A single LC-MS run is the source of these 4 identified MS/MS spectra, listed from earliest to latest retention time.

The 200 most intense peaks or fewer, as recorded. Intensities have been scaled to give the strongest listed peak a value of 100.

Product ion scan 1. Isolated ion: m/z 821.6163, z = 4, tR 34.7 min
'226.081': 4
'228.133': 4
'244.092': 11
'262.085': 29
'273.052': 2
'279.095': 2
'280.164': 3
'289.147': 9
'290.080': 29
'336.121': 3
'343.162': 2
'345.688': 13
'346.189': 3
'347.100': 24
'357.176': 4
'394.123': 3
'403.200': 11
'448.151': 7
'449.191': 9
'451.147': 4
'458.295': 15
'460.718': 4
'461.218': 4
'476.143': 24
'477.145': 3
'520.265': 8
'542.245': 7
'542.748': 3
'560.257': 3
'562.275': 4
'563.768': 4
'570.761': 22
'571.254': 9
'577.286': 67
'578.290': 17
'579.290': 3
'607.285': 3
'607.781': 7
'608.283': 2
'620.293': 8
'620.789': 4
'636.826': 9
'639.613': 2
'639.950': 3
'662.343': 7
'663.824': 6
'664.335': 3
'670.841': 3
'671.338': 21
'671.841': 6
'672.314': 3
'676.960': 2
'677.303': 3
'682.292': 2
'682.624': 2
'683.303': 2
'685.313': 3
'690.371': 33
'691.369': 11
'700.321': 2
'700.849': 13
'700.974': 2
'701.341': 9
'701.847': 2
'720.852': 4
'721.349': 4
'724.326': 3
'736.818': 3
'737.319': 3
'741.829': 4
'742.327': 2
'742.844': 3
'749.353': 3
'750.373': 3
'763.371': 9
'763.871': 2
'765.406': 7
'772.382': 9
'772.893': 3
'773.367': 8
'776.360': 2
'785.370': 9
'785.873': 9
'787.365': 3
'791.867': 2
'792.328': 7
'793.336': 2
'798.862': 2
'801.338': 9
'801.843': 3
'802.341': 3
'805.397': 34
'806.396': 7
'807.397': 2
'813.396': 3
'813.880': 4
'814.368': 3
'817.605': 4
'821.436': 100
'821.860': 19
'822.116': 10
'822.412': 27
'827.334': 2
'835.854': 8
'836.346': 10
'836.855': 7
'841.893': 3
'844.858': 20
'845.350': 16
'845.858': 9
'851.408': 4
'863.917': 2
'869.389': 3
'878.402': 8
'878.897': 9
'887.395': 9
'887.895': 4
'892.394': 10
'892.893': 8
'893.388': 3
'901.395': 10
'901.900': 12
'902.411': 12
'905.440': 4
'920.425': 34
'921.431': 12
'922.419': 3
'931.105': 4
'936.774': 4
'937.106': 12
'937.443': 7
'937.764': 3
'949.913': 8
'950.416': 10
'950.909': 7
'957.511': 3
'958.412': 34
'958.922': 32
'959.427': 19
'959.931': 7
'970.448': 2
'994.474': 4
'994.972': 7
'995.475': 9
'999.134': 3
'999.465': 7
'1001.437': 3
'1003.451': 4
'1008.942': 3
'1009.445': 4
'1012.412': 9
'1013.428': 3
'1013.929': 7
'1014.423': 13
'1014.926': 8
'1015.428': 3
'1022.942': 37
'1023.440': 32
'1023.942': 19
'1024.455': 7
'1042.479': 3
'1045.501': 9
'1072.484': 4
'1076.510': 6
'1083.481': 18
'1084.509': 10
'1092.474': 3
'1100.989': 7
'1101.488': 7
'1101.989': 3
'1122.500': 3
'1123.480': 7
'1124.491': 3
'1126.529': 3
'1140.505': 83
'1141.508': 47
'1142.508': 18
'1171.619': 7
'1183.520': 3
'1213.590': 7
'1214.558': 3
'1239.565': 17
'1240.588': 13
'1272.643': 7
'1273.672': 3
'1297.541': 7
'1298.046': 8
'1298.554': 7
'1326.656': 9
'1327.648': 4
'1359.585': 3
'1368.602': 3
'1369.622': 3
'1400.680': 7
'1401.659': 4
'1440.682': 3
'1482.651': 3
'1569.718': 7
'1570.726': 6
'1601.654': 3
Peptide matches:
* C(cam)EGEPIKREDEEESLNEVGYDDIGGC(cam)RK (high)
Mods: carbamidomethylation on C1 and carbamidomethylation on C26
Share of listed intensity explained: 62%
Neutral mass: 3282.436 Da
Explained peaks: 1140.505 is y10, 577.286 is y5, 1141.508 is y10 13C, 1022.942 is b17 2+, 920.425 is y8, 805.397 is y7, 958.412 is b16 2+, 690.371 is y6, 958.922 is b16 2+ 13C, 1023.440 is b17 2+ 13C, 262.085 is a2, 290.080 is b2, 347.100 is b3, 476.143 is b4, 570.761 is y10 2+, 844.858 is b14 2+, 959.427 is b16 2+ 13C2, 1023.942 is b17 2+ 13C2, 1142.508 is y10 13C2, 1083.481 is y9, 578.290 is y5 13C, 1239.565 is y11, 1014.423 is b17-NH3 2+, 345.688 is y6 2+, 937.106 is y24 3+ 13C, 901.900 is b15 2+ 13C, 921.431 is y8 13C, 691.369 is y6 13C, 403.200 is y7 2+, 244.092 is int. NE, 901.395 is b15 2+, 836.346 is b14-NH3 2+, 892.394 is b15-H2O 2+, 950.416 is b16-NH3 2+ 13C, 801.338 is b13 2+, 289.147 is y5 2+, 835.854 is b14-H2O 2+, 1014.926 is b17-NH3 2+ 13C, 892.893 is b15-H2O 2+ 13C, 520.265 is y4, 949.913 is b16-NH3 2+, 620.293 is y11 2+, 1298.046 is b22 2+ 13C, 542.245 is y9 2+, 1297.541 is b22 2+, 448.151 is a4, 1101.488 is b19 2+ 13C, 836.855 is b14-NH3 2+ 13C, 937.443 is y24 3+ 13C2, 1123.480 is y10-NH3, 806.396 is y7 13C, 792.328 is b13-H2O 2+, 1298.554 is b22 2+ 13C2, 1013.929 is b17-H2O 2+, 1100.989 is b19 2+, 959.931 is b16 2+ 13C3, 607.781 is b10 2+, 228.133 is int. LN, 1072.484 is b18 2+, 620.789 is y11 2+ 13C, 461.218 is y8 2+ 13C, 226.081 is int. NE-H2O, 357.176 is int. LNE, 460.718 is y8 2+, 936.774 is y24 3+, 451.147 is int. GYDD, 741.829 is y13 2+, 1015.428 is b17-NH3 2+ 13C2, 346.189 is y6 2+ 13C, 1214.558 is b10, 394.123 is int. YDD, 542.748 is y9 2+ 13C, 736.818 is b12 2+, 801.843 is b13 2+ 13C, 1092.474 is b19-NH3 2+, 841.893 is y15 2+, 1122.500 is y10-H2O, 893.388 is b15-H2O 2+ 13C2, 579.290 is y5 13C2, 737.319 is b12 2+ 13C, 1368.602 is y12, 1101.989 is b19 2+ 13C2, 802.341 is b13 2+ 13C2, 1482.651 is y13, 477.145 is b4 13C, 560.257 is y5-NH3, 1601.654 is b13, 1124.491 is y10-NH3 13C, 814.368 is b7, 336.121 is int. GYD, 682.624 is b17 3+ 13C, 742.327 is y13 2+ 13C, 682.292 is b17 3+, 279.095 is int. YD, 807.397 is y7 13C2, 608.283 is b10 2+ 13C, 343.162 is int. NEV

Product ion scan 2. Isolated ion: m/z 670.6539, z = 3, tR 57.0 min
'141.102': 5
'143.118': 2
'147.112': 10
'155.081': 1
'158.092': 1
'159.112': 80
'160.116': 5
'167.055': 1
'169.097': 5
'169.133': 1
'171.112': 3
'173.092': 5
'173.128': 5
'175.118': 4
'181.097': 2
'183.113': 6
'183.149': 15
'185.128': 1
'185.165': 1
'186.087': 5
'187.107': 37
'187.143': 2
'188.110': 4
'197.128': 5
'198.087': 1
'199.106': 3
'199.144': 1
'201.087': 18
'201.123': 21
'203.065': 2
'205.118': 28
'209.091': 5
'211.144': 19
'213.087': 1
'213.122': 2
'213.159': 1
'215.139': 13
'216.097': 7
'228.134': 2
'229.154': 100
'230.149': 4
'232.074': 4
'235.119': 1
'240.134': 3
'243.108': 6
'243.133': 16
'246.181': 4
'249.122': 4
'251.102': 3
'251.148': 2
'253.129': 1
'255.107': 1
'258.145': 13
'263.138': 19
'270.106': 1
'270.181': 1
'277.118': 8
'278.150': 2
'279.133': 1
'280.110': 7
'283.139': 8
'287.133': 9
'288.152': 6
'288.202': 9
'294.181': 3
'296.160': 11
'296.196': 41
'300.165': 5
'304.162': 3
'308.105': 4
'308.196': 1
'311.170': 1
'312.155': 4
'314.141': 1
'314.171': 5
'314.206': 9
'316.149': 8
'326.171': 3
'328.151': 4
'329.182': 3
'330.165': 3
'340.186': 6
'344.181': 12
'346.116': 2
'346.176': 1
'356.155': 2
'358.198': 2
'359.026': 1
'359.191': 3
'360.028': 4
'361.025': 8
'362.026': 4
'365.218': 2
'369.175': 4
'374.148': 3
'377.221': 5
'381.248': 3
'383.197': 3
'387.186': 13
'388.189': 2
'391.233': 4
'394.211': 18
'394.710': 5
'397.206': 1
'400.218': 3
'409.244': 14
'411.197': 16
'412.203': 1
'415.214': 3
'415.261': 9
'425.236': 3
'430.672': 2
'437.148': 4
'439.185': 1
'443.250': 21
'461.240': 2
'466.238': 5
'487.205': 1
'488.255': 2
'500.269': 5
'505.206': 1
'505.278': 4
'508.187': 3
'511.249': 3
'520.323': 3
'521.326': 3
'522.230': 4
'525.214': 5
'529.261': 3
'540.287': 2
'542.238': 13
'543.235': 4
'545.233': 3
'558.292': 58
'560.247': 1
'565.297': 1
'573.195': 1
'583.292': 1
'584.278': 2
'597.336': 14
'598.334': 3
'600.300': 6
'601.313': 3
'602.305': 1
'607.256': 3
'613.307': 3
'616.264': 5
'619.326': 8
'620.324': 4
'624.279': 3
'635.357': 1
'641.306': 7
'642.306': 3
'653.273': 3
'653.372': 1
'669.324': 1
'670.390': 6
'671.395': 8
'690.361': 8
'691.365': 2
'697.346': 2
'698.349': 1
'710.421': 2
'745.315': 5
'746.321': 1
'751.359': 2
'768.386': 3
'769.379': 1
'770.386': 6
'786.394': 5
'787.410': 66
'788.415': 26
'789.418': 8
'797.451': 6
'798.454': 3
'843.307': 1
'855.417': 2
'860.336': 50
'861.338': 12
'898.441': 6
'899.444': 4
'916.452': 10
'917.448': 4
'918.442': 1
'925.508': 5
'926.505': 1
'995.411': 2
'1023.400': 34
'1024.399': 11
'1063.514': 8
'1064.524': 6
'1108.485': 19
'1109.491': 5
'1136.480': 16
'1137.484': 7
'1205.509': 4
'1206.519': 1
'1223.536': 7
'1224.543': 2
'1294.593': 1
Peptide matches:
* SVAEITNAC(cam)FEPANQMVK via the M+1 peak (fairly high)
Mods: carbamidomethylation on C9
Share of listed intensity explained: 44%
Neutral mass: 2008.940 Da (M+1 peak)
Explained peaks: 229.154 is y2-NH3, 159.112 is a2, 787.410 is y7, 187.107 is b2, 788.415 is y7 13C, 394.211 is y7 2+, 411.197 is int. PANQ, 387.186 is b4, 258.145 is b3, 542.238 is int. PANQM, 344.181 is int. EIT, 296.160 is int. AEI-H2O, 916.452 is y8, 147.112 is y1, 287.133 is int. TNA, 283.139 is int. PAN, 619.326 is y5, 789.418 is y7 13C2, 1063.514 is y9, 690.361 is y6, 641.306 is y17 3+, 1223.536 is y10, 898.441 is y8-H2O, 1064.524 is y9 13C, 770.386 is y7-NH3, 160.116 is a2 13C, 394.710 is y7 2+ 13C, 169.097 is b2-H2O, 500.269 is b5, 786.394 is b8, 377.221 is y3, 314.171 is int. AEI, 369.175 is b4-H2O, 437.148 is int. C(cam)FE, 917.448 is y8 13C, 1205.509 is b11-NH3, 899.444 is y8-H2O 13C, 505.278 is y4, 246.181 is y2, 188.110 is b2 13C, 230.149 is a3, 620.324 is y5 13C, 359.191 is a4, 240.134 is b3-H2O, 374.148 is int. NQM, 415.214 is int. AEIT, 329.182 is int. ITN, 508.187 is int. AC(cam)FE, 326.171 is int. EIT-H2O, 601.313 is b6, 400.218 is int. ITNA, 768.386 is b8-H2O, 346.116 is int. NAC(cam), 488.255 is y4-NH3, 1224.543 is y10 13C, 691.365 is y6 13C, 697.346 is b7-H2O, 388.189 is b4 13C, 1206.519 is b11-NH3 13C, 412.203 is int. PANQ 13C, 698.349 is b7-H2O 13C, 769.379 is b8-NH3, 311.170 is int. ITN-H2O, 1294.593 is y11

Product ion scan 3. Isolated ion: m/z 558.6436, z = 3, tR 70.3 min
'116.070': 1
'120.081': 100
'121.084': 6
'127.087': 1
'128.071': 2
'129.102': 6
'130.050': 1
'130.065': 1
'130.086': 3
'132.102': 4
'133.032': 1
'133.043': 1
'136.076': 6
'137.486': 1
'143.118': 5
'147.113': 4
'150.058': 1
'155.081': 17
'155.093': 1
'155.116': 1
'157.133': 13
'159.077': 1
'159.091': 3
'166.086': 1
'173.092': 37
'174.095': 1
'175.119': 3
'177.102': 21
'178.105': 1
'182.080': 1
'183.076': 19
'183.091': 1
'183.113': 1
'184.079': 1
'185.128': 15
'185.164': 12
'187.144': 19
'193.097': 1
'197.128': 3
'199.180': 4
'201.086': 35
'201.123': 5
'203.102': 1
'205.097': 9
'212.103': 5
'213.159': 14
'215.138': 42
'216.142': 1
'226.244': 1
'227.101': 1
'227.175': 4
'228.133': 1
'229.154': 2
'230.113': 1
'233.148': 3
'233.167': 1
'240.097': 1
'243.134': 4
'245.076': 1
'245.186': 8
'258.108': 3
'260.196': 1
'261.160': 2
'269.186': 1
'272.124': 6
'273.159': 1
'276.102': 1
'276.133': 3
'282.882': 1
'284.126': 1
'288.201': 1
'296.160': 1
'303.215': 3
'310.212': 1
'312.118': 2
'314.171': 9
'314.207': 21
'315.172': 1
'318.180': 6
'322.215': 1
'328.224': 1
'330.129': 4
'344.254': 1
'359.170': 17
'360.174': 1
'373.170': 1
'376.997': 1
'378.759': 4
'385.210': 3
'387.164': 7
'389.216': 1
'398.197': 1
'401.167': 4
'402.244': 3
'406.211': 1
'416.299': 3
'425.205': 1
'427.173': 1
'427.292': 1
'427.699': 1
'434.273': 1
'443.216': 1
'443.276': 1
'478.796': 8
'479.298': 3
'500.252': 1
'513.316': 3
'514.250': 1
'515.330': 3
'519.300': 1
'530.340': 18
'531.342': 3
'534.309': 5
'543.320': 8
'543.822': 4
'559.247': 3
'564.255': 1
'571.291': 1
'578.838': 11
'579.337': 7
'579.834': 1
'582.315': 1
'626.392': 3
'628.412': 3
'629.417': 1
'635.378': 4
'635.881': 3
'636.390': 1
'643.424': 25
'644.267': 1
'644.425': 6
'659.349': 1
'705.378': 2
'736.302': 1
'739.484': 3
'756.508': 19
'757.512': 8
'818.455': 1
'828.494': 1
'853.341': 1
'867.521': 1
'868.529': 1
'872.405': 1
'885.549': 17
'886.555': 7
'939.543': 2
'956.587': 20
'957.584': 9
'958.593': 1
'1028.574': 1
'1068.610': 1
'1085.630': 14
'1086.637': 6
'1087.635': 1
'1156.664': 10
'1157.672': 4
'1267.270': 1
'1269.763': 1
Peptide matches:
* EAGFLAEAELLNLRK (high)
Mods: none
Share of listed intensity explained: 74%
Neutral mass: 1672.909 Da
Explained peaks: 120.081 is imm(F), 215.138 is int. EL-CO, 173.092 is a2, 201.086 is b2, 643.424 is y5, 177.102 is int. GF-CO, 956.587 is y8, 756.508 is y6, 183.076 is b2-H2O, 530.340 is y4, 885.549 is y7, 185.128 is int. LA, 1085.630 is y9, 157.133 is int. LA-CO, 578.838 is y10 2+, 1156.664 is y10, 957.584 is y8 13C, 314.171 is int. LAE, 205.097 is int. GF, 478.796 is y8 2+, 543.320 is y9 2+, 757.512 is y6 13C, 886.555 is y7 13C, 387.164 is b4-H2O, 579.337 is y10 2+ 13C, 272.124 is int. AEA, 121.084 is imm(F) 13C, 1086.637 is y9 13C, 644.425 is y5 13C, 129.102 is y1-H2O, 318.180 is int. GFL, 534.309 is y9-H2O 2+, 635.378 is y11 2+, 401.167 is int. AEAE, 199.180 is int. LL-CO, 243.134 is int. EL, 227.175 is int. LL, 1157.672 is y10 13C, 543.822 is y9 2+ 13C, 147.113 is y1, 330.129 is int. EAE, 378.759 is y6 2+, 416.299 is y3, 531.342 is y4 13C, 513.316 is y4-NH3, 635.881 is y11 2+ 13C, 385.210 is int. LAEA, 303.215 is y2, 258.108 is b3, 130.086 is y1-NH3, 276.133 is int. AGF, 626.392 is y5-NH3, 479.298 is y8 2+ 13C, 739.484 is y6-NH3, 312.118 is int. EAE-H2O, 261.160 is int. FL, 228.133 is int. LN, 240.097 is b3-H2O, 500.252 is b5-H2O, 434.273 is y7-H2O 2+, 184.079 is b2-H2O 13C, 315.172 is int. LAE 13C, 389.216 is int. AGFL, 958.593 is y8 13C2, 443.276 is y7 2+, 230.113 is a3, 322.215 is y5 2+, 216.142 is int. EL-CO 13C, 296.160 is int. LAE-H2O, 1068.610 is y9-NH3, 579.834 is y10 2+ 13C2, 571.291 is b6-H2O, 443.216 is int. EAEL, 174.095 is a2 13C, 1087.635 is y9 13C2, 178.105 is int. GF-CO 13C

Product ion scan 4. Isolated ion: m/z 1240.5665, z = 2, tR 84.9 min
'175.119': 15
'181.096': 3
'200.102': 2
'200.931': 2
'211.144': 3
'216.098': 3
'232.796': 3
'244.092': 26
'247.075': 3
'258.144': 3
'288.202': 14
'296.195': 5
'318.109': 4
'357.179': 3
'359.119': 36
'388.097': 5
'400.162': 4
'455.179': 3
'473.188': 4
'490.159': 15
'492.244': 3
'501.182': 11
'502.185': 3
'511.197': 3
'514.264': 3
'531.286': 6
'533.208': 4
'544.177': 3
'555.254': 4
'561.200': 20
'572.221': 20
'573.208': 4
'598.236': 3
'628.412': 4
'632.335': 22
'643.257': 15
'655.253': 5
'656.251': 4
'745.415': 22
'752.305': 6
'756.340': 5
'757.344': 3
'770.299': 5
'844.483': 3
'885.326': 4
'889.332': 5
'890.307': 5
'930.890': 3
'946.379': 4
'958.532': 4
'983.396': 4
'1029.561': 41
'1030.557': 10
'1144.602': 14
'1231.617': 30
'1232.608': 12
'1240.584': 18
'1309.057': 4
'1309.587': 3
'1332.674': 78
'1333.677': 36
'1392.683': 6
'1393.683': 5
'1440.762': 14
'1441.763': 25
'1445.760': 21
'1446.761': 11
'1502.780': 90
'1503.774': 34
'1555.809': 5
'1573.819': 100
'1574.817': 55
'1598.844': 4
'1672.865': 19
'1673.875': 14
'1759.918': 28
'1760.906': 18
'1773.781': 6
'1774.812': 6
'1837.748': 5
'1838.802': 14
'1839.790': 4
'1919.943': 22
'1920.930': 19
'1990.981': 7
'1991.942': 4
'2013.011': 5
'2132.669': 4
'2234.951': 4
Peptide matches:
* NEDMAC(cam)SVAGITSDANVLTNELR (high)
Mods: carbamidomethylation on C6
Share of listed intensity explained: 73%
Neutral mass: 2479.118 Da
Explained peaks: 1573.819 is y15, 1502.780 is y14, 1332.674 is y12, 1574.817 is y15 13C, 1029.561 is y9, 359.119 is b3, 1333.677 is y12 13C, 1503.774 is y14 13C, 1231.617 is y11, 1759.918 is y17, 244.092 is b2, 745.415 is y6, 632.335 is y5, 1919.943 is y18, 1445.760 is y13, 561.200 is b5, 1672.865 is y16, 1920.930 is y18 13C, 175.119 is y1, 490.159 is b4, 1144.602 is y10, 1673.875 is y16 13C, 288.202 is y2, 1446.761 is y13 13C, 1030.557 is y9 13C, 1990.981 is y19, 531.286 is y4, 890.307 is b8-NH3, 1555.809 is y15-H2O, 958.532 is y8, 318.109 is int. DMA, 216.098 is a2, 357.179 is int. NEL, 844.483 is y7, 247.075 is int. DM, 544.177 is b5-NH3, 514.264 is y4-NH3, 258.144 is int. SVA

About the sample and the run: The sample was prepared from Homo sapiens. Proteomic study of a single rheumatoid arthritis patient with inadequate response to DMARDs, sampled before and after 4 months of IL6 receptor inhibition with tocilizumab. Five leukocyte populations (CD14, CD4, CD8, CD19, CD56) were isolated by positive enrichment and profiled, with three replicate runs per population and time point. Sample details: clinical group: rheumatoid arthritis; material: CD14+ monocytes; treatment: tocilizumab; time: 4 months; method: LC-MS/MS Q Exactive. Ions fragmented via HCD.